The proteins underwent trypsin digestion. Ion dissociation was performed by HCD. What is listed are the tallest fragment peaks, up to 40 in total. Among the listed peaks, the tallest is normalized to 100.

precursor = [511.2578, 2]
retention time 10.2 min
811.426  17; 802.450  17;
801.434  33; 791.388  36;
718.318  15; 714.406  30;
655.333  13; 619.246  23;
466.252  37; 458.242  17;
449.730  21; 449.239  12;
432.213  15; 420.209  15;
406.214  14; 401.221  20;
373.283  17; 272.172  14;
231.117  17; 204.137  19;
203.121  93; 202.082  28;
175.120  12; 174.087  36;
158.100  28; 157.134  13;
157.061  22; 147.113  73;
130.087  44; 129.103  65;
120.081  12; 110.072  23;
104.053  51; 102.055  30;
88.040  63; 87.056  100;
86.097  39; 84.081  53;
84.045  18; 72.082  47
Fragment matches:
147.113  y1
791.388  y7
231.117  b2
129.103  y1-H2O
130.087  y1-NH3
203.121  a2
72.082  Imm-V
84.045  Imm-Q-NH3
84.081  Imm-K-NH3
87.056  Imm-N
88.040  Imm-D
104.053  Imm-M
Likeliest peptide: MVNDTQVSK
ID confidence: 85%
Modified residues: none
Formula: C41H72N12O16S
Calculated mass: 1020.4910 Da
Share of listed intensity explained: 53%
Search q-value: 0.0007
Residues whose order the peaks leave open: M1-V2, N3-S8